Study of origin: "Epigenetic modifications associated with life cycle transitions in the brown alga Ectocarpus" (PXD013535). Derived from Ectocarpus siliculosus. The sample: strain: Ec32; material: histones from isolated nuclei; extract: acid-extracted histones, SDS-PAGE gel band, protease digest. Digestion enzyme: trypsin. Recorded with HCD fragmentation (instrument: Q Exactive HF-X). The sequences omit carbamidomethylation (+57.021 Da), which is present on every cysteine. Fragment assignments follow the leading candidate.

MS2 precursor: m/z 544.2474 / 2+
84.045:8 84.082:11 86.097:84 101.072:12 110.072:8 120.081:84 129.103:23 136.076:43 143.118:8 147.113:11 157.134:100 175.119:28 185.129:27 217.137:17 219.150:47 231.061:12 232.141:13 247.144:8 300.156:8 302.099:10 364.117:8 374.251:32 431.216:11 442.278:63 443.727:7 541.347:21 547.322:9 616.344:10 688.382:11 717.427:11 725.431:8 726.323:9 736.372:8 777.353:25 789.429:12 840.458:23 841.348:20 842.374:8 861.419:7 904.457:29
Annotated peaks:
  120.081 immonium F
  219.150 a2
  175.119 y1
  777.353 y6-CH4SO
  841.348 y6
  101.072 immonium Q
  726.323 y5
  247.144 b2
  84.045 immonium E-H2O
Proposed peptide: VFDEFM[Oxidation]QR, 90%
Mods: oxidation on M6
Mass error: -0.2 ppm
Matched intensity: 27%
Cleavages seen: 3 of 7
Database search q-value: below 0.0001
Species: Ectocarpus siliculosus
Observed mass: 1086.480 Da
Stretches of unproven order: V1-F2, E4-Q7